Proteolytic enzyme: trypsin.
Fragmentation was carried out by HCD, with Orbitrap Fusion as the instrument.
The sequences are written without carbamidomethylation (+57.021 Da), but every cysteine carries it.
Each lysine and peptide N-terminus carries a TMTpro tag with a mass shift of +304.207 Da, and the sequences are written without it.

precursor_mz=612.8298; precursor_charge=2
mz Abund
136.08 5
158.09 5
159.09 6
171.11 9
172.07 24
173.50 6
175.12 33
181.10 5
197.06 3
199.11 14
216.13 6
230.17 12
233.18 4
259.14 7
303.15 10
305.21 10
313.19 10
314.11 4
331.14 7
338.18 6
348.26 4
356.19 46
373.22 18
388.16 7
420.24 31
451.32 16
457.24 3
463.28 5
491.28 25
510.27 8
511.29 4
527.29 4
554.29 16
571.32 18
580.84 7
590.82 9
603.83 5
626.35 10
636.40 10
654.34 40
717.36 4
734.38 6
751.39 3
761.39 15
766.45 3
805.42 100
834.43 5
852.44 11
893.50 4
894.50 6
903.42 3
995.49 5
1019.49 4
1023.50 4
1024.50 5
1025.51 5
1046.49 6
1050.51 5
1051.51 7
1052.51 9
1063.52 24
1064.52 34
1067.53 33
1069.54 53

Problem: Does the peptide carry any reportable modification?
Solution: No, none.

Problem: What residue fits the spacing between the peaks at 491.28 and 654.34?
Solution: The gap is 163.06, which matches tyrosine (Y), residue mass 163.06.

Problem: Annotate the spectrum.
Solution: imm(Y) 136.08, y1-NH3 158.09, PT-CO internal 171.11, y1 175.12, PT-H2O internal 181.10, PT internal 199.11, y2-NH3 259.14, intact tag 305.21, y3-NH3 356.19, y3 373.22, b1 420.24, y4-NH3 457.24, a2 463.28, b2 491.28, y5-NH3 554.29, y5 571.32, p-H2O++ 603.83, a3 626.35, b3 654.34, y6-NH3 717.36, y6 734.38, b4 751.39, y7 805.42, b5-H2O 834.43, b5 852.44

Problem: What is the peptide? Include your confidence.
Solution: DAYPTPTR (99%)

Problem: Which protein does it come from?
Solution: Oxysterol-binding protein (Osbpl8, A0A0G2JXN8), residues 72 to 79 (other genes whose proteins hold it: 1).

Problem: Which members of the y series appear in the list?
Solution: y1, y3, y5, y6 and y7.

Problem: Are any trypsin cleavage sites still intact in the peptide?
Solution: Zero missed sites.